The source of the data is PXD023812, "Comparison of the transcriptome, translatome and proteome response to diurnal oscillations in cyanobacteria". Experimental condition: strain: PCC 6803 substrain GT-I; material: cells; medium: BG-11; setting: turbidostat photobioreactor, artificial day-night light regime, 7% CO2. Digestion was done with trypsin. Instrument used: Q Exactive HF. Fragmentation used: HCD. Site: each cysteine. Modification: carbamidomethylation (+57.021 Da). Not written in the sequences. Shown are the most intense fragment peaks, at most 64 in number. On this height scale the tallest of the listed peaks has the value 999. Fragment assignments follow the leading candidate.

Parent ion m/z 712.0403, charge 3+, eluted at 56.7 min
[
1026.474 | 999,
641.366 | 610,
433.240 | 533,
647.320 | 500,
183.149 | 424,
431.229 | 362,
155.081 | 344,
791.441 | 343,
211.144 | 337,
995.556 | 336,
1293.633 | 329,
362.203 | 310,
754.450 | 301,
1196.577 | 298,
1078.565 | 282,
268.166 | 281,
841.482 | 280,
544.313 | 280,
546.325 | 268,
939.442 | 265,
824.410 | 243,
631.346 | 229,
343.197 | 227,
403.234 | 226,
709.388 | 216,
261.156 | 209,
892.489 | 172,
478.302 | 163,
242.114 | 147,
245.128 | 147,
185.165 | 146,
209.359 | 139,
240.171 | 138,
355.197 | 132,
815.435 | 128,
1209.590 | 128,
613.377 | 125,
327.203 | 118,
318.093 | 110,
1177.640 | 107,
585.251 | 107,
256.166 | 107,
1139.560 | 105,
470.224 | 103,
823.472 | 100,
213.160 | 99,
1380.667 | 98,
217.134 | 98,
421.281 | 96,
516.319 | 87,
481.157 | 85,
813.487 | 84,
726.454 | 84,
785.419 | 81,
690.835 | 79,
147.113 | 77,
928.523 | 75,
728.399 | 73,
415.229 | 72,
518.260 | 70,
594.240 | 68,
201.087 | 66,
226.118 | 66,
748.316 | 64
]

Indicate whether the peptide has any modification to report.
No, none.

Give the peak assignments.
147.113 -> y1+, 155.081 -> internal PG, 183.149 -> a2+, 211.144 -> b2+, 242.114 -> internal SPG, 261.156 -> y2+, 268.166 -> internal PLG, 318.093 -> internal SDD, 355.197 -> y6++, 362.203 -> y3+, 415.229 -> y4-H2O+, 421.281 -> b4+, 431.229 -> internal PLGY, 433.240 -> y4+, 470.224 -> y8++, 478.302 -> b5+, 481.157 -> internal SDDY, 544.313 -> internal PLGYI, 546.325 -> y5+, 585.251 -> internal PGISDD, 631.346 -> internal PLGYIS, 641.366 -> b6+, 647.320 -> y12++, 690.835 -> y13++, 709.388 -> y6+, 726.454 -> a7+, 754.450 -> b7+, 813.487 -> a8+, 823.472 -> b8-H2O+, 824.410 -> y7+, 841.482 -> b8+, 939.442 -> y8+, 995.556 -> b10+, 1026.474 -> y9+, 1139.560 -> y10+, 1196.577 -> y11+, 1293.633 -> y12+, 1380.667 -> y13+

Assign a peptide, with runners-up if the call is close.
1) PLPLGYISPGISDDYIATNK (0.99)

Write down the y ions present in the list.
y1, y2, y3, y4, y5, y6, y7, y8, y9, y10, y11, y12 and y13.